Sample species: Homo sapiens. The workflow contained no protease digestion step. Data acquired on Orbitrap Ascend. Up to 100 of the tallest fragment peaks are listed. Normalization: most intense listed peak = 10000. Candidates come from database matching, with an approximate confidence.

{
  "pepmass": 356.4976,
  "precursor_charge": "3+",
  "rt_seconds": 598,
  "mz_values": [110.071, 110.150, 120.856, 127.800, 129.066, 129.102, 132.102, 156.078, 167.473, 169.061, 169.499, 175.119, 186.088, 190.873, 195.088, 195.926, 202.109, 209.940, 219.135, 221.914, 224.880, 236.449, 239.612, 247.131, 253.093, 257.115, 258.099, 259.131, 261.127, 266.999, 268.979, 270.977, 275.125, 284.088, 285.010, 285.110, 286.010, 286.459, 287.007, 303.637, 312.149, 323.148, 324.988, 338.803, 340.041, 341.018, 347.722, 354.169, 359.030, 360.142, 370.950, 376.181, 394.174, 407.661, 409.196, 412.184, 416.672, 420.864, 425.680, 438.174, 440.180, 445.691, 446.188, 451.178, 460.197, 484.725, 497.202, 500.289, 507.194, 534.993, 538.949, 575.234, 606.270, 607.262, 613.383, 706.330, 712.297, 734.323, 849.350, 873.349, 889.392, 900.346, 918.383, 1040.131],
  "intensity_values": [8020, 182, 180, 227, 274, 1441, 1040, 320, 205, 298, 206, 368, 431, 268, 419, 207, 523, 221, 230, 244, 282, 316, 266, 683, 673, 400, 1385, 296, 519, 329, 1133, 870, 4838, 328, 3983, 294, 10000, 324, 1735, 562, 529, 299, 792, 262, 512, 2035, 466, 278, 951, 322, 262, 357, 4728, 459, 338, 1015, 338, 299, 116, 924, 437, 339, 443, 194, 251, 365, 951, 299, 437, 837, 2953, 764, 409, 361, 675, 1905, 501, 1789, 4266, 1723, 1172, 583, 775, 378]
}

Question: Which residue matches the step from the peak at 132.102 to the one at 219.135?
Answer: The difference is 87.033, which corresponds to serine (S), residue mass 87.032.

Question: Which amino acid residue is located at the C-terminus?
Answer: Leucine or isoleucine, written L/I.

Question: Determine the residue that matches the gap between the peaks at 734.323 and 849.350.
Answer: Difference 115.027, in line with aspartate (D) (residue mass 115.027).

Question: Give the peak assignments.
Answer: 132.10 (y1 +L); 219.14 (y2 +S); 275.13 (b2 +HH); 412.18 (b3 +H); 606.27 (b5 +HG); 303.64 (b5++); 734.32 (b6 +Q); 849.35 (b7 +D); 257.12 (b2-H2O); 394.17 (b3-H2O); 247.13 (a2); 706.33 (a6); 323.15 (internal-HGQ); 438.17 (internal-HGQD); 110.07 (imm. H)

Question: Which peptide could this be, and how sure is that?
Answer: HHHHGQDSL
P(correct): 0.99

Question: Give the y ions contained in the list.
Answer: y1 and y2.

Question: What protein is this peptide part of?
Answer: Nuclear factor 1 X-type (NFIX, Q14938), residues 392 to 400.